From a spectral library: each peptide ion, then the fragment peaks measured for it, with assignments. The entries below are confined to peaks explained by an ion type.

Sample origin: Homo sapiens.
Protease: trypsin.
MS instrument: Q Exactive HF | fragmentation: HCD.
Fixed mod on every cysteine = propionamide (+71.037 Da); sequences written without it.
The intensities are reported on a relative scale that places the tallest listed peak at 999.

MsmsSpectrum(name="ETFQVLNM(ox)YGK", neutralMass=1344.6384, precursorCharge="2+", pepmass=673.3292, mass=np.array([101.071, 102.056, 120.081, 129.102, 136.075, 147.113, 204.134, 213.087, 360.156, 367.198, 564.279, 628.274, 677.367, 741.360, 776.432, 840.428, 951.458]), h=np.array([227, 143, 999, 533, 194, 222, 147, 227, 121, 135, 126, 262, 273, 550, 190, 360, 204]), assignment=["imm Q", "a1", "imm F", "y1-H2O", "imm Y", "y1", "y2", "b2-H2O", "b3-H2O", "y3", "y5-CH4SO", "y5", "y6-CH4SO", "y6", "y7-CH4SO", "y7", "y8-NH3"])
Confidence: 99%

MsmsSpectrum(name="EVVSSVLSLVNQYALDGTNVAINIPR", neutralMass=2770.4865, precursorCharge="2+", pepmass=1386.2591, mass=np.array([201.123, 272.172, 385.255, 484.243, 499.300, 583.310, 601.319, 612.386, 683.425, 696.385, 714.411, 783.422, 995.585, 1054.603, 1169.632, 1282.716, 1353.752, 1516.820, 1741.898, 1758.919, 1857.992, 1858.956, 1971.058, 2058.108, 2171.188]), h=np.array([123, 641, 129, 203, 378, 209, 128, 216, 390, 121, 152, 227, 133, 672, 424, 373, 686, 574, 163, 999, 721, 330, 273, 521, 290]), assignment=["a2", "y2", "y3", "b5-H2O", "y4", "b6-H2O", "b6", "y5", "y6", "b7-H2O", "b7", "b8-H2O", "b10-H2O", "y10", "y11", "y12", "y13", "y14", "y16-NH3", "y16", "y17", "b18-NH3", "y18", "y19", "y20"])
Confidence: 99%